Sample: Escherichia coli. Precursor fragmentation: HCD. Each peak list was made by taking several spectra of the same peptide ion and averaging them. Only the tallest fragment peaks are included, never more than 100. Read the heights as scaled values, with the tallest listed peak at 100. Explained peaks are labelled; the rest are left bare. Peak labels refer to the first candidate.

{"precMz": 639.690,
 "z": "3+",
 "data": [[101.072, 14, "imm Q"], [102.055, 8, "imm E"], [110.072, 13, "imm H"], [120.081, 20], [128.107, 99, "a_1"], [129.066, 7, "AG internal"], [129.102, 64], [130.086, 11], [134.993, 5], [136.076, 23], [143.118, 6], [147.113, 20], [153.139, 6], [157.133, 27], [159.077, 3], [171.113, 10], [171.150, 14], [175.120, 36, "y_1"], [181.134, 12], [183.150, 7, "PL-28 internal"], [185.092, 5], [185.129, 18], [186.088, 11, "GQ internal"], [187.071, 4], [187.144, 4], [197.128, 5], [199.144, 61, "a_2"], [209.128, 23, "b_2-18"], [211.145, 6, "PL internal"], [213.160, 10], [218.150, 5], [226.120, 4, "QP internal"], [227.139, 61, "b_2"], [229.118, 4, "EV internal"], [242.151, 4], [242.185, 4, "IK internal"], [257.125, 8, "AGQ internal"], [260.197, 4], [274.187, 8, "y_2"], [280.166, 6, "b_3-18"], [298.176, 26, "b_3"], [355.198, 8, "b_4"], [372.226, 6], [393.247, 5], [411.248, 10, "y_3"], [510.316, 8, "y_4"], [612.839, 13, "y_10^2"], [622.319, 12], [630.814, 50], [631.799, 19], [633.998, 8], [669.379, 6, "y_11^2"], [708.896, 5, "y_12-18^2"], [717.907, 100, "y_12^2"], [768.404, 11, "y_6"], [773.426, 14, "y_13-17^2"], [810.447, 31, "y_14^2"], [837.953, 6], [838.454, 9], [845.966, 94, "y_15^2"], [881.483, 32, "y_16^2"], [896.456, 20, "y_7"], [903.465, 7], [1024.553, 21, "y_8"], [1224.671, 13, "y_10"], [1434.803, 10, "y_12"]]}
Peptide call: [Acetyl]-IAAGQPLSIKQEEVHVR - 99%
Modified residues: acetylation on the N-terminus
Formula: C84H141N25O26
Matched intensity: 67%
Bond coverage: 14 of 16
From protein: Biotin carboxylase (accC, P24182)
Protein positions: 315-331